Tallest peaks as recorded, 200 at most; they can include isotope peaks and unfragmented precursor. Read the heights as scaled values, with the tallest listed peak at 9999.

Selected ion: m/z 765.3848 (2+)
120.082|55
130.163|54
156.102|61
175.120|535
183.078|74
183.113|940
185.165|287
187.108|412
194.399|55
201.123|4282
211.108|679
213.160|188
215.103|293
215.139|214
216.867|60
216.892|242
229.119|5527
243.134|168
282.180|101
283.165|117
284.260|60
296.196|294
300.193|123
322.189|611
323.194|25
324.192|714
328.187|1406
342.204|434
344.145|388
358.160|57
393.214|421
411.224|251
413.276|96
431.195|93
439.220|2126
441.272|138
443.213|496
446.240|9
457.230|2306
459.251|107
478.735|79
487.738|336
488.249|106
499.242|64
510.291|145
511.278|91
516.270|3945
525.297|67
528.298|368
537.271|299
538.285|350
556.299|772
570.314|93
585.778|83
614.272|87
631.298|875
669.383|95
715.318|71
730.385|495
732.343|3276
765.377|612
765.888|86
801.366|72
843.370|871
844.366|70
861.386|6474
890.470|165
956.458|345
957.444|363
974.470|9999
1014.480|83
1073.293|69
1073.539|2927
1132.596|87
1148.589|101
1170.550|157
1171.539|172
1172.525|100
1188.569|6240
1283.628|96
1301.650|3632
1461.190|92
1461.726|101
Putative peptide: EVIDVLETDGHFR
Posterior probability: 99%
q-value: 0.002; Protein match: Nucleobindin-1 (NUCB1, Q02818); Protein positions: 57-69; Neutral mass: 1528.755 Da
Assignments:
175.120 y1 +R
322.189 y2 +F
459.251 y3 +H
516.270 y4 +G
631.298 y5 +D
732.343 y6 +T
861.386 y7 +E
431.195 y7^2
974.470 y8 +L
487.738 y8^2
1073.539 y9 +V
537.271 y9^2
1188.569 y10 +D
1301.650 y11 +I
229.119 b2 +EV
342.204 b3 +I
457.230 b4 +D
556.299 b5 +V
669.383 b6 +L
499.242 y4-NH3
614.272 y5-NH3
715.318 y6-NH3
358.160 y6-NH3^2
843.370 y7-H2O
956.458 y8-H2O
957.444 y8-NH3
478.735 y8-H2O^2
1170.550 y10-H2O
1171.539 y10-NH3
585.778 y10-H2O^2
1283.628 y11-H2O
211.108 b2-H2O
324.192 b3-H2O
439.220 b4-H2O
538.285 b5-H2O
201.123 a2
185.165 internal-VI-CO
187.108 internal-DV-CO
213.160 internal-VI
215.103 internal-DV
215.139 internal-LE-CO
243.134 internal-LE
328.187 internal-VID
441.272 internal-IDVL
120.082 F immonium
323.194 y2 iso1
844.366 y7-H2O iso1

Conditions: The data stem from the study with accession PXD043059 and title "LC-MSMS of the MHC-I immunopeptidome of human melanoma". The sample originates from Homo sapiens. Recorded for this sample: extract: MHC class I immunoprecipitated peptides. Note that the peptides were measured with no protease digestion. Analysis was carried out on orbitrap.